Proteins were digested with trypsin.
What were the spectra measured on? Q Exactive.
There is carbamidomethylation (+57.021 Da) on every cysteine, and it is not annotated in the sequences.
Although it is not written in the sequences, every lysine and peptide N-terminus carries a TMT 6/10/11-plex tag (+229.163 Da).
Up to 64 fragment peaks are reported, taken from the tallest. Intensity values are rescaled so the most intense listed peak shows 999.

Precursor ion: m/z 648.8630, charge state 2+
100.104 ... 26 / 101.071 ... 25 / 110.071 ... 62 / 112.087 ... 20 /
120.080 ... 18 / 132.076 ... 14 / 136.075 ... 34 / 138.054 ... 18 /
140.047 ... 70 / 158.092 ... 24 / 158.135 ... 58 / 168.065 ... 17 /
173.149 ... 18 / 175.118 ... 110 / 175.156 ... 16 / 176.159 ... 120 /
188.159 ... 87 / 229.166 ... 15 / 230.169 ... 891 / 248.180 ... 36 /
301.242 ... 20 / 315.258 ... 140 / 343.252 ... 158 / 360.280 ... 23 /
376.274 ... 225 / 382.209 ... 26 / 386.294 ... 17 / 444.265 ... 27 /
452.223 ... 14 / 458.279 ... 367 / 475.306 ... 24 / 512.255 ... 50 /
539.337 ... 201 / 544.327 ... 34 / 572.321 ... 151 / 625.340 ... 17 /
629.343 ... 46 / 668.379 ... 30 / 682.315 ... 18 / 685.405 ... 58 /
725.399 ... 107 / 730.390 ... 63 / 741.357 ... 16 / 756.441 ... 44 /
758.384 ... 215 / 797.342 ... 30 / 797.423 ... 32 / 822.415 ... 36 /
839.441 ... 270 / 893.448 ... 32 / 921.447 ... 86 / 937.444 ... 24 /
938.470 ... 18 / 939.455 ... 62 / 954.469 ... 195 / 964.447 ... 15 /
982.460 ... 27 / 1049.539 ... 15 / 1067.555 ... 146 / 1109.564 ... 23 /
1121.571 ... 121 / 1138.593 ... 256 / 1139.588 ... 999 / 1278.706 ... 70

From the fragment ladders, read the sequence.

From precursor m/z 648.8630 and charge 2+, the neutral mass comes to 1295.711 Da.

Reading the y ions from the C-terminus, with water plus a proton (19.018) as the start:
y1 376.274: +357.256 = K(+229.16)
y2 539.337: +163.063 = Y
y3 668.379: +129.042 = E
y4 725.399: +57.020 = G
y5 839.441: +114.042 = N
y6 954.469: +115.028 = D
Delta (MH+ - last y): 342.25 = L/I with the terminal +229.16

b ions: N-terminus first, starting mass one proton (1.007):
b1 343.252: +342.245 = L/I with the terminal +229.16
b2 458.279: +115.027 = D
b3 572.321: +114.042 = N
b4 629.343: +57.022 = G
b5 758.384: +129.041 = E
b6 921.447: +163.063 = Y
The last b ion falls 357.26 short of MH+ minus water, which corresponds to K(+229.16)

The sequence assigned to this spectrum is LDNGEYK, and its computed mass is 1295.713 Da. Caveat: nothing in these steps tells L from I.

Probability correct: 99%
Fragment annotation:
  136.075 imm. Y
  230.169 cleaved tag
  315.258 a_1+
  343.252 b_1+
  376.274 y_1+
  458.279 b_2+
  539.337 y_2+
  544.327 a_3+
  572.321 b_3+
  629.343 b_4+
  668.379 y_3+
  725.399 y_4+
  730.390 a_5+
  741.357 b_5-NH3+
  758.384 b_5+
  822.415 y_5-NH3+
  839.441 y_5+
  893.448 a_6+
  921.447 b_6+
  937.444 y_6-NH3+
  954.469 y_6+